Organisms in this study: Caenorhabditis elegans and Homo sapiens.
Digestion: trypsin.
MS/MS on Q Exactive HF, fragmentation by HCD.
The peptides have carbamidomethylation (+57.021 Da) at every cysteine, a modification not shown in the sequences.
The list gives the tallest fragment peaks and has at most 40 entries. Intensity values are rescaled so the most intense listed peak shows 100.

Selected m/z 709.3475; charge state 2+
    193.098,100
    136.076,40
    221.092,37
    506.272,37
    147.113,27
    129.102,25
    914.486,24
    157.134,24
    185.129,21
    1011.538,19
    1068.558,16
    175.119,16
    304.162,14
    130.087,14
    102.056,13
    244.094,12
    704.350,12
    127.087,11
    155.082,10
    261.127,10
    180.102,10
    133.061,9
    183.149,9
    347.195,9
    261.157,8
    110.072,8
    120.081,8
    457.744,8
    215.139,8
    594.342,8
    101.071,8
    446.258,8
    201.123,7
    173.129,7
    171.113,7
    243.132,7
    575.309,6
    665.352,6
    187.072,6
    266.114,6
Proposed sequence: GYEGPPIEEVAEK, 99%
Modifications: none | Elemental formula: C63H96N14O23 | Monoisotopic mass: 1416.6773 Da | Precursor mass error: +2.2 ppm | Cleavages seen: 9 of 12 | From protein: Probable delta-1-pyrroline-5-carboxylate synthase (alh-13, P54889) | Protein's organism: Caenorhabditis elegans | Observed mass: 1416.680 Da | Order not fixed by the main ion series: G1-Y2, P6-I7, A11-E12
Fragment ions: a2 193.10; Imm-Y 136.08; b2 221.09; y9 2+ 506.27; y1 147.11; y1-H2O 129.10; y8 914.49; y9 1011.54; y10 1068.56; y1-NH3 130.09; Imm-E 102.06; y6 704.35; int. GP-CO 127.09; int. GP 155.08; y3 347.20; y8 2+ 457.74; y4 446.26; int. VA 171.11; y5 575.31; int. PPIEEV 665.35; int. EG 187.07